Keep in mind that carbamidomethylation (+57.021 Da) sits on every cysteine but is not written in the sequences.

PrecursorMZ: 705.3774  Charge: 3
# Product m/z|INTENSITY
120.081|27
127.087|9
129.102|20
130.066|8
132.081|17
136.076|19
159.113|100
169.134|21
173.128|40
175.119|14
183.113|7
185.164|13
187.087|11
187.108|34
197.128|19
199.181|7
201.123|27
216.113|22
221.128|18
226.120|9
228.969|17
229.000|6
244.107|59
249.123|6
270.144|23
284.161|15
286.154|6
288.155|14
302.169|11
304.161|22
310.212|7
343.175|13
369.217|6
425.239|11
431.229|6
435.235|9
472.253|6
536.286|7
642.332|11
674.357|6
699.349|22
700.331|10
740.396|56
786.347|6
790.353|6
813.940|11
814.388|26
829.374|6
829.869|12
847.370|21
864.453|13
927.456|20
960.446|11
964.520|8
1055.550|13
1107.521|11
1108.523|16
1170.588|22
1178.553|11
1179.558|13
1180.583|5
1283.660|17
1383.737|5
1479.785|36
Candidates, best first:
* SVTVTFPVLDKLDYTPYR | very high, 99%
Monoisotopic mass: 2113.1096 Da | Explained intensity: 62% | Bond coverage: 13 of 17 | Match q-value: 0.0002 | Neutral mass: 2113.110 Da | Order taken from the database: S1-V2, P7-V8, L12-D13, P16-Y17
Interpreted peaks:
175.119  y1
435.235  y3
536.286  y4
699.349  y5
927.456  y7
1055.550  y8
1170.588  y9
1283.660  y10
642.332  y10 2+
1479.785  y12
740.396  y12 2+
813.940  y13 2+
864.453  y14 2+
964.520  y16 2+
187.108  b2
288.155  b3
270.144  b3-H2O
369.217  b4-H2O
159.113  a2
169.134  internal-PV-CO
173.128  internal-VT-CO
183.113  internal-VT-H2O
197.128  internal-PV
201.123  internal-VT
221.128  internal-TF-CO
249.123  internal-TF
284.161  internal-TVT-H2O
302.169  internal-TVT
310.212  internal-PVL
425.239  internal-PVLD
120.081  imm. F
136.076  imm. Y
Likely also present: GWVVSGEGYAFLGHFSDER/3 at m/z 705.00, with b2 244.107, y2 304.161, b3 343.175, y6 790.353, y7 847.370, y9 1107.521, y10 1178.553

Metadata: Sample details: organism: Metallosphaera javensis and Candidatus Micrarchaeota ARM-1; material: whole cells; treatment: co-culture with symbiont ARM-1. Proteins were cut into peptides with trypsin. The spectra come from Orbitrap Exploris 480, and fragmentation was by HCD.